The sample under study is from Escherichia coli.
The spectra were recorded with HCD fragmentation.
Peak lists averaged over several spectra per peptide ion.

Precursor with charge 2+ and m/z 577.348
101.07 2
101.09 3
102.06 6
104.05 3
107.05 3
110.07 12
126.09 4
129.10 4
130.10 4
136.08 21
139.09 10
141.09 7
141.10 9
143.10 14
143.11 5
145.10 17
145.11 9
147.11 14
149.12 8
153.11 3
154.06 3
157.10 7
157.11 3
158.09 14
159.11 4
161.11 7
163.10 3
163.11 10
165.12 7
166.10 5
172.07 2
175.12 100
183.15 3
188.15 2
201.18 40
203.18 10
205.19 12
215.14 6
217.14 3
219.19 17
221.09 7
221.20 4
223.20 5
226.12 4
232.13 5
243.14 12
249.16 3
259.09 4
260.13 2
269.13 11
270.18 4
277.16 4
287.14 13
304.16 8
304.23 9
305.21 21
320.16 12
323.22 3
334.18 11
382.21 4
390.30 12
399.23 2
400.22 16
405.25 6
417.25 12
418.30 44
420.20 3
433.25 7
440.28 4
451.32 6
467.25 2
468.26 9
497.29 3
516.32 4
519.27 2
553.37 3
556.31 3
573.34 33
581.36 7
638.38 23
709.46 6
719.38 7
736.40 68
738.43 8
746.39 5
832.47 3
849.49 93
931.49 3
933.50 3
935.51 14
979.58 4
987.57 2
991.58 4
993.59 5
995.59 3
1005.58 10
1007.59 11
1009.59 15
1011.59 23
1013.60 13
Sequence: (+304.21)-IYGVLER (confidence 99%)
PTMs: an iTRAQ 8-plex tag on the N-terminus; Calculated monoisotopic mass: 1152.6810 Da; Share of listed intensity explained: 42%; Cleavages seen: 6 of 6; Source protein: Small ribosomal subunit protein uS4 (rpsD, P0A7V8); Residues: 64-70
Peak identities: 175.12 y1; 736.40 y6; 418.30 b1; 573.34 y5; 638.38 b3; 136.08 Y immonium; 305.21 cleaved tag; 400.22 y3-17; 158.09 y1-17; 287.14 y2-17; 320.16 int YGV; 417.25 y3; 390.30 a1; 304.16 y2; 581.36 b2; 719.38 y6-17; 433.25 int YGVL; 102.06 E immonium; 270.18 int GVL; 516.32 y4; 979.58 b6; 556.31 y5-17; 157.11 y1-18; 553.37 a2; 399.23 int GVLE